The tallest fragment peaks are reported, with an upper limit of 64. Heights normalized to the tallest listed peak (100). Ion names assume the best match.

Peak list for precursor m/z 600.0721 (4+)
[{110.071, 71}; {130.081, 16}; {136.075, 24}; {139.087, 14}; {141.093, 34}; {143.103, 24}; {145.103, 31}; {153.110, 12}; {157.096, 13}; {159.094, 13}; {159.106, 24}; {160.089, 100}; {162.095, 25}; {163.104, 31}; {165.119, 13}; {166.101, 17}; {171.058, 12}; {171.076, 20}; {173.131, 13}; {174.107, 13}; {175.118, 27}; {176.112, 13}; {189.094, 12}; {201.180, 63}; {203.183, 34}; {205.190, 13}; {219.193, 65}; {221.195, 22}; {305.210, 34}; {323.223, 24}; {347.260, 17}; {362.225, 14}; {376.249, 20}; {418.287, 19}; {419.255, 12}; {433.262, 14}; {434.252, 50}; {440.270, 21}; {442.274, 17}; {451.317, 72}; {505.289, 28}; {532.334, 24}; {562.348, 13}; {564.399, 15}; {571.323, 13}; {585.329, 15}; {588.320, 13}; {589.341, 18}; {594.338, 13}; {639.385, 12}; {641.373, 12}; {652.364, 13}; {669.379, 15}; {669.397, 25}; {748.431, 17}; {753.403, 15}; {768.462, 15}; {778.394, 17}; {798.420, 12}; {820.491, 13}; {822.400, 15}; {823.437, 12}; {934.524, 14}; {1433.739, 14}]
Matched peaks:
m/z 110.071: imm H
m/z 305.210: whole tag
m/z 419.255: b1
m/z 451.317: y1
m/z 532.334: b2
m/z 564.399: y2
m/z 652.364: b3-NH3
m/z 669.397: b3
m/z 768.462: b4
Shortlist:
#1 (itraq8)-NLHVVFTM(ox)NPSSEGLK(itraq8) [0.90]
Modifications: an iTRAQ 8-plex tag on the N-terminus, oxidation on M8 and an iTRAQ 8-plex tag on K16 | Chemical formula: C92[13C]14H173N27[15N]2O31S | Backbone bonds with an ion: 6 of 15 | Protein match: Cytoplasmic dynein 1 heavy chain 1 (Dync1h1, Q9JHU4) | Residues: 3059-3074 | Measured neutral mass: 2396.259 Da | Order not fixed by the main ion series: V5-G14

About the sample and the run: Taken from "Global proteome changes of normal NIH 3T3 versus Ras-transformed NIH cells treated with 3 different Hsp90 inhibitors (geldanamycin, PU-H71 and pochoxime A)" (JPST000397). Sample source (organism): Mus musculus. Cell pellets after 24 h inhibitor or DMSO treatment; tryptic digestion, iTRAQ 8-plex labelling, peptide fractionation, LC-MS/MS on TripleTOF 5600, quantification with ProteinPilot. The sample: material: cultured fibroblast cells; time: 24 h treatment; medium: DMEM with 10% fetal bovine serum; mixed in run: normal NIH-3T3 and Ras-transformed NIH-3T3 cells treated with vehicle (DMSO), geldanamycin, PU-H71 or pochoxime A. The protein sample was treated with trypsin for digestion. Note that the instrument was TripleTOF 5600.